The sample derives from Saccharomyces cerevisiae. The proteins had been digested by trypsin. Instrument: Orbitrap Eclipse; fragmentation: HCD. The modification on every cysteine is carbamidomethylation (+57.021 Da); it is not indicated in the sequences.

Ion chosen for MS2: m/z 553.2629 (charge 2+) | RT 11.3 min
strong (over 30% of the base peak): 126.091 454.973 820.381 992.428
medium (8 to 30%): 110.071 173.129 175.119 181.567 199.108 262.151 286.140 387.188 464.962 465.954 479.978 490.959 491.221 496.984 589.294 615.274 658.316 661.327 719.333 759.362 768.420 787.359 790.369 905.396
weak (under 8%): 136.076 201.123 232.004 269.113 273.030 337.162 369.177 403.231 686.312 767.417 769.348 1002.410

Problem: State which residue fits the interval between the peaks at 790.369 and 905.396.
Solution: gap=115.027; residue=aspartate (D); residue mass=115.027

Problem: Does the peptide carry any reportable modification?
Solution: Yes. Reportable: acetylation on K5.

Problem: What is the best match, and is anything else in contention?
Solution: LSDEK[Acetyl]NDSR 0.99

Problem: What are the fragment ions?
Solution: 126.09 -> immonium K(ac)-17; 992.43 -> y8; 905.40 -> y7; 661.33 -> y5; 175.12 -> y1; 262.15 -> y2; 790.37 -> y6; 491.22 -> y4; 173.13 -> a2; 201.12 -> b2

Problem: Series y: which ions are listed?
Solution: y1, y2, y4, y5, y6, y7 and y8.

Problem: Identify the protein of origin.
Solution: Transposon Ty1-DR6 Gag polyprotein (TY1A-DR6, P0CX70), residues 364 to 372 (shared; other genes: 16).

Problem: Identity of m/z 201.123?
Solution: At m/z 201.123: b2, corresponding to the first 2 residues (LS), charge 1+.

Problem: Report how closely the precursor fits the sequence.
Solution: Expected m/z 553.2596; deviation +5.9 ppm.